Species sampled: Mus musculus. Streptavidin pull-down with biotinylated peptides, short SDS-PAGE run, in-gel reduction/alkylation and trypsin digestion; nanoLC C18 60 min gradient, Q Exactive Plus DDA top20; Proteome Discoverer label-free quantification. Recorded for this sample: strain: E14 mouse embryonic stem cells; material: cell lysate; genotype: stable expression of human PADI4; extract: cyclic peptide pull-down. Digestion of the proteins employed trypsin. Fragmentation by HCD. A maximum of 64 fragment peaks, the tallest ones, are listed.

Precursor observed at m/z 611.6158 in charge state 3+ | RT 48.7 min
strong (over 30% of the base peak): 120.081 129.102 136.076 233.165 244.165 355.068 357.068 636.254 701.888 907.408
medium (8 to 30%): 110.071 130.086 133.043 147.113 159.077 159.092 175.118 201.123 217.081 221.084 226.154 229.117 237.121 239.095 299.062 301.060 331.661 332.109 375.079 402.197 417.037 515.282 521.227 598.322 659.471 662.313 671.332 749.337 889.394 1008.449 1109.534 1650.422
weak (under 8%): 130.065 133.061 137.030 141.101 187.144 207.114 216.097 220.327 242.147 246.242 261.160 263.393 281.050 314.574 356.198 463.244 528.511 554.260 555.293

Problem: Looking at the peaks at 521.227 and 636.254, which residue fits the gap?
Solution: Delta = 115.027; match: aspartate (D) (residue mass 115.027).

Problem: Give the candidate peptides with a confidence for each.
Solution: KGTDIM[Oxidation]YTGTLDC[Carbamidomethyl]WR (prob. 99%)

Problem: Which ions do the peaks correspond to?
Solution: 133.04 -> immonium C(cam), 136.08 -> immonium Y, 159.09 -> immonium W, 175.12 -> y1, 331.66 -> b6 2+, 402.20 -> b4, 515.28 -> b5, 521.23 -> y3, 636.25 -> y4, 662.31 -> b6, 749.34 -> y5, 889.39 -> y7-H2O, 907.41 -> y7, 1008.45 -> y8

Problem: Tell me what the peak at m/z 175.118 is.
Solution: For m/z 175.118, the assignment is y1: the last residue (R), charge 1+.

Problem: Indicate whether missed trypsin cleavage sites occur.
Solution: 1 altogether: after K1.